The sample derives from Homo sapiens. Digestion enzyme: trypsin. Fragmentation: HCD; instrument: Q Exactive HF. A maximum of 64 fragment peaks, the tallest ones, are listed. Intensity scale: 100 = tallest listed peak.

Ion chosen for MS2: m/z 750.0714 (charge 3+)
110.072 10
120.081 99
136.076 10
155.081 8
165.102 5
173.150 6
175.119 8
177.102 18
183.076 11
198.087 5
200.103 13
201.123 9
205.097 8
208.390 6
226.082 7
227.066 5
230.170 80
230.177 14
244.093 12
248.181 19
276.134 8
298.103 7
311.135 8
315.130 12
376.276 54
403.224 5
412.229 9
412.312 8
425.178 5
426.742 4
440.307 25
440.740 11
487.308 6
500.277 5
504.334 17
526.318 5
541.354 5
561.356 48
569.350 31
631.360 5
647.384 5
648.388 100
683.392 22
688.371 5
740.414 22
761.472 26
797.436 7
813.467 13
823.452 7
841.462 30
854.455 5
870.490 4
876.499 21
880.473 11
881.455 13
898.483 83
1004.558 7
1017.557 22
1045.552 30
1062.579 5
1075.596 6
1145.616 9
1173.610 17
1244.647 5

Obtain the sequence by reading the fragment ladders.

Taking the precursor at m/z 750.0714 with its charge of 3+, we get a neutral mass of 2247.192 Da.

For the y series, read from the C-terminus and start from water plus a proton (19.018):
y1 376.276: +357.258 = K(+229.16)
y2 504.334: +128.058 = Q
y3 561.356: +57.022 = G
y4 648.388: +87.032 = S
y5 761.472: +113.084 = L/I
y6 876.499: +115.027 = D
y7 1004.558: +128.059 = Q
y8 1075.596: +71.038 = A
Final y -> MH+: 1172.60 = a gap, left open

b ions: N-terminus first, starting mass one proton (1.007):
b2 440.307: +439.300 = a mass that would fit L/I + P, after taking off the terminal +229.16
b3 569.350: +129.043 = E
b4 683.392: +114.042 = N
b5 740.414: +57.022 = G
b6 841.462: +101.048 = T
b7 898.483: +57.021 = G
b8 1045.552: +147.069 = F
b9 1173.610: +128.058 = Q
b10 1244.647: +71.037 = A

Sequence with mass gaps: {439.300}ENGTGFQAQDLSGQK(tmt). Any L could be I.

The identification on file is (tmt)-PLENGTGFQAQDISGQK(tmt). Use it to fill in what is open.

The gap of 439.300 is (tmt)-PL, calculated 439.300.
Whole peptide: calculated 2247.190 Da, measured 2247.192.

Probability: 99%
Fragment assignments: 120.081 is imm. F | 177.102 is internal GF-CO | 200.103 is internal QA | 201.123 is internal IS | 205.097 is internal GF | 226.082 is internal EN-H2O | 230.170 is intact tag | 244.093 is internal EN | 276.134 is internal FQ | 315.130 is internal AQD | 376.276 is y1 | 412.312 is a2 | 440.307 is b2 | 487.308 is y2-NH3 | 504.334 is y2 | 541.354 is a3 | 561.356 is y3 | 569.350 is b3 | 631.360 is y4-NH3 | 648.388 is y4 | 683.392 is b4 | 740.414 is b5 | 761.472 is y5 | 813.467 is a6 | 823.452 is b6-H2O | 841.462 is b6 | 870.490 is a7 | 876.499 is y6 | 880.473 is b7-H2O | 881.455 is b7-NH3 | 898.483 is b7 | 1004.558 is y7 | 1017.557 is a8 | 1045.552 is b8 | 1075.596 is y8 | 1145.616 is a9 | 1173.610 is b9 | 1244.647 is b10